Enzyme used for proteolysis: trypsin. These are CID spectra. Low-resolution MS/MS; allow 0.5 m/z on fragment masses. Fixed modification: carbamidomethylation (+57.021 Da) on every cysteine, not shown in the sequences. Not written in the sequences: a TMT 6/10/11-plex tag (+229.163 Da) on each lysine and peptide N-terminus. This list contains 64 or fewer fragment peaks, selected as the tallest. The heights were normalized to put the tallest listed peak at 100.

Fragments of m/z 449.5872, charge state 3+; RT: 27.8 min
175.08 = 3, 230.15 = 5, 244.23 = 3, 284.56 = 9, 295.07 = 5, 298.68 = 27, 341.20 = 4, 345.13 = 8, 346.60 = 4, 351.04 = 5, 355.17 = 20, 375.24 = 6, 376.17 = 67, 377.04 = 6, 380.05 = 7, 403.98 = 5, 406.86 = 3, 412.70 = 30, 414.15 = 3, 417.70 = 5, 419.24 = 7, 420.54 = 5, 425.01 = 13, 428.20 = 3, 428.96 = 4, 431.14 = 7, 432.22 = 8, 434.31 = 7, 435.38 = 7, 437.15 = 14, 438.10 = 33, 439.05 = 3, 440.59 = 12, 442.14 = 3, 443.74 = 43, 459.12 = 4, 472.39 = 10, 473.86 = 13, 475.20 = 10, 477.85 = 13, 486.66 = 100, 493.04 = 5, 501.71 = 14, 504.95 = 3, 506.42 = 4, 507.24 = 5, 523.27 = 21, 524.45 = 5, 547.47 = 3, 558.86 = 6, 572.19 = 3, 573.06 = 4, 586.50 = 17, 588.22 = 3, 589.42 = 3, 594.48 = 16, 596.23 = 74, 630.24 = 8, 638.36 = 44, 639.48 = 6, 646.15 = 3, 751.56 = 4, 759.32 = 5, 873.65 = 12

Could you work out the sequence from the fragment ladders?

With m/z 449.5872 and charge 3+, the precursor has a neutral mass of 1345.740 Da.

y ions: C-terminus first, starting mass water plus a proton (19.018):
y1 376.17: +357.15 = K(+229.16)
y2 523.27: +147.10 = F
y3 638.36: +115.09 = D
Taking the last y ion from MH+ leaves 708.39 = an unresolved gap

b series read N-terminus first; origin at a proton (1.007):
b1 345.13: +344.12 = D with the terminal +229.16
b2 459.12: +113.99 = N
b3 596.23: +137.11 = H

The complement of y 638.36 lies 113.16 from b 596.23: L/I

Match: DNHIDFK, calculated mass 1345.740 Da. These steps cannot tell L from I.

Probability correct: 98%
Matched peaks: 376.17: y1; 523.27: y2; 638.36: y3; 501.71: y6^2; 345.13: b1; 459.12: b2; 596.23: b3; 298.68: b3^2; 355.17: b4^2; 412.70: b5^2; 486.66: b6^2; 442.14: b2-NH3; 431.14: a2; 443.74: precursor-H2O^3; 377.04: y1 isotope; 524.45: y2 isotope; 639.48: y3 isotope